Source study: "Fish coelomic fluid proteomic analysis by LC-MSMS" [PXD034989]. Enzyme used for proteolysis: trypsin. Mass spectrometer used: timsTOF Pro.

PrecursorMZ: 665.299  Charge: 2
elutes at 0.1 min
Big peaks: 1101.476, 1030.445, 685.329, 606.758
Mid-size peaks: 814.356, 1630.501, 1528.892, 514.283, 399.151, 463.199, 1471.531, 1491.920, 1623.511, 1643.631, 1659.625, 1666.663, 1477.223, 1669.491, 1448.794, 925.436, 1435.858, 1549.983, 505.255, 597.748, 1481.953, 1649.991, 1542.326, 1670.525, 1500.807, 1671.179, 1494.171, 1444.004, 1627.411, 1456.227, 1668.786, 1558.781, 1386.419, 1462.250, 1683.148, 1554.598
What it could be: {"VEASEEGDAASHK": "90%"}
Mods: none
Calculated monoisotopic mass: 1328.5844 Da
Intensity explained: 33%
Cleavages seen: 4 of 12
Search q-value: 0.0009
Observed mass: 1328.583 Da
Peaks accounted for: y7 685.329; y8 +E 814.356; y10 +SE 1030.445; y11 +A 1101.476; y9-H2O^2 463.199; y12-H2O^2 606.758